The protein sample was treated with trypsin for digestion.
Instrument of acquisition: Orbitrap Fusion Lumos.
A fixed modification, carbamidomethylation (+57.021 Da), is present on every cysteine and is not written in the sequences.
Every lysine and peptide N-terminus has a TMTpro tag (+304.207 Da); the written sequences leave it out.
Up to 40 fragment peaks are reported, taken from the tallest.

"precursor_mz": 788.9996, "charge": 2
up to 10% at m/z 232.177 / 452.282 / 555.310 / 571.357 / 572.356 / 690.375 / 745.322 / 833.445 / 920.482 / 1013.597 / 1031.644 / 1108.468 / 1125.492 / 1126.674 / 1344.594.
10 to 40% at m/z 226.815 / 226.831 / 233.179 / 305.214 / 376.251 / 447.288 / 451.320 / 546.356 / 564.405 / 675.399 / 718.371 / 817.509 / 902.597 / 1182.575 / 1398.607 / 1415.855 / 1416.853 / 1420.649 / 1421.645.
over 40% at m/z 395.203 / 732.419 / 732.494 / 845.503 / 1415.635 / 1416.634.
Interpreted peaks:
* 305.21 = intact tag
* 376.25 = b1
* 447.29 = b2
* 451.32 = y1
* 546.36 = b3
* 564.41 = y2
* 675.40 = b4
* 732.42 = b5
* 732.49 = y4
* 817.51 = a6
* 845.50 = b6
* 902.60 = y6
* 1013.60 = b8
* 1031.64 = y7
* 1126.67 = b9
Leading candidate: AAVEGIPALK, firm
Modified residues: only the fixed ones
Chemical formula: C60[13C]14H127N13[15N]4O19
Calculated monoisotopic mass: 1575.9845 Da
Error: +0.1 ppm
Bond coverage: 8 of 9
Order taken from the database: P7-A8